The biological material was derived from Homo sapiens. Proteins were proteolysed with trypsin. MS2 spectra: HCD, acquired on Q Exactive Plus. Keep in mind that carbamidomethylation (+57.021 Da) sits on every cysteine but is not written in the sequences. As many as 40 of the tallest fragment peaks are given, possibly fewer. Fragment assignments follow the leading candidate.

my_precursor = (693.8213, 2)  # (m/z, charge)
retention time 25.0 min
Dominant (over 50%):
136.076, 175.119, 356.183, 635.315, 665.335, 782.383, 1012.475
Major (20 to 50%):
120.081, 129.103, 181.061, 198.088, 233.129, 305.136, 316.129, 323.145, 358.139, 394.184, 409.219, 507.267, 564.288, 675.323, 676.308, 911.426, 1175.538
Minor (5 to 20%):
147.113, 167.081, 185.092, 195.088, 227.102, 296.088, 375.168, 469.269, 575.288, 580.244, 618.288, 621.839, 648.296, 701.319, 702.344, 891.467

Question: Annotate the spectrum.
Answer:
m/z 175.12: y1+
m/z 409.22: y3+
m/z 635.32: y5+
m/z 782.38: y6+
m/z 911.43: y7+
m/z 1012.48: y8+
m/z 1175.54: y9+
m/z 375.17: b3+
m/z 618.29: y5-NH3+
m/z 358.14: b3-NH3+
m/z 227.10: internal PE
m/z 120.08: immonium F
m/z 136.08: immonium Y

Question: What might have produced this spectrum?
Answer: NPYTEFPEFSR
Confidence: near certain, 99%